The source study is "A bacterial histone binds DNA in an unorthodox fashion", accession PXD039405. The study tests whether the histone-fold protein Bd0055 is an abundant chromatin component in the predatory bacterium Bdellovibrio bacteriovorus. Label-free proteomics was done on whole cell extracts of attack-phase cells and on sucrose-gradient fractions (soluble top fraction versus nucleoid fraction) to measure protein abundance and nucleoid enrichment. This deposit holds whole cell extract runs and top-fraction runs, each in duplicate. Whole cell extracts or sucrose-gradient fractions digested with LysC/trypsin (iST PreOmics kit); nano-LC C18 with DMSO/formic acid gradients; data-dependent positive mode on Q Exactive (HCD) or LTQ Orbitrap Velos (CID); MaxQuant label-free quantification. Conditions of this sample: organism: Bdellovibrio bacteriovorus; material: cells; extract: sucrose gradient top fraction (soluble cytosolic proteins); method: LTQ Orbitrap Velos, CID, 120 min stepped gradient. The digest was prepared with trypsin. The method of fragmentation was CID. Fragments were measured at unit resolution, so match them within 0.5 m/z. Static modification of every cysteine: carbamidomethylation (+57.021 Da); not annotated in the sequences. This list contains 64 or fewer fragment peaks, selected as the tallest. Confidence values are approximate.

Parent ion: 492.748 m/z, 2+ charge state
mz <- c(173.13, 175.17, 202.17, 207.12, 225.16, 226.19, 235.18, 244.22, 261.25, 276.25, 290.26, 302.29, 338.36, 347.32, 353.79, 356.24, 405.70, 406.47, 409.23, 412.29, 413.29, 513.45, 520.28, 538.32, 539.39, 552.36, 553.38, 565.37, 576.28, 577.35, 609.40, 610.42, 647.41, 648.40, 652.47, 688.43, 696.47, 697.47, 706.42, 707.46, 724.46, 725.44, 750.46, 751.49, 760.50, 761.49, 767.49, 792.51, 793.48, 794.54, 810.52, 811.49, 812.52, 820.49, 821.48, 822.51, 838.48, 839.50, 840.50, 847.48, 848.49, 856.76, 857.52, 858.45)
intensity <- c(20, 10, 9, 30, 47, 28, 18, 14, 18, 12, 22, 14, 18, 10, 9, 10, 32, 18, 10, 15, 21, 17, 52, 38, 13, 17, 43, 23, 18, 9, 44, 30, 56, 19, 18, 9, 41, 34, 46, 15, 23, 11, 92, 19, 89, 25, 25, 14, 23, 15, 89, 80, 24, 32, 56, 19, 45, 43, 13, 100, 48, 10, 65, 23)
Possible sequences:
- HSIAEWNK - 99%
PTMs: none
Share of listed intensity explained: 39%
Organism: Bdellovibrio bacteriovorus
Order not shown by the fragments: none
Peaks accounted for: 207.12 is b2-H2O | 225.16 is b2 | 244.22 is y2-NH3 | 261.25 is y2 | 338.36 is b3 | 409.23 is b4 | 520.28 is b5-H2O | 538.32 is b5 | 539.39 is b5 iso1 | 576.28 is y4 | 647.41 is y5 | 648.40 is y5 iso1 | 706.42 is b6-H2O | 707.46 is b6-H2O iso1 | 724.46 is b6 | 725.44 is b6 iso1 | 760.50 is y6 | 761.49 is y6 iso1 | 838.48 is b7 | 847.48 is y7 | 848.49 is y7 iso1